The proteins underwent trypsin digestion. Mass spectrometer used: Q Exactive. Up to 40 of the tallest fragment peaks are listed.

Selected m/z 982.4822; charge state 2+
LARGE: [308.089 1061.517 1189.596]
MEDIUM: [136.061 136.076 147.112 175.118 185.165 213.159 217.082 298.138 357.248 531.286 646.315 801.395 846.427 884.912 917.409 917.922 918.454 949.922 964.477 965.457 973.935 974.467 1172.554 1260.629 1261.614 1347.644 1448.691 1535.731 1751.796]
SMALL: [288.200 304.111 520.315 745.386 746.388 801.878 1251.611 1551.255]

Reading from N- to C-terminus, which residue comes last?
Arginine, written R.

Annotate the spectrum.
175.118	y1
288.200	y2
531.286	y4
646.315	y5
745.386	y6
846.427	y7
1061.517	y9
1347.644	y12
1448.691	y13
1535.731	y14
1751.796	y16
213.159	b2
1172.554	y10-NH3
185.165	a2
217.082	SE internal
304.111	SES internal

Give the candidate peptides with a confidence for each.
LVSESTSAQSQTVDENLR (99%)

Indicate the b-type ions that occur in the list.
b2.

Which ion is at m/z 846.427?
The annotation at m/z 846.427 is y7, which stands for the last 7 residues (TVDENLR), charge 1+.

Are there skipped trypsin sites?
None present.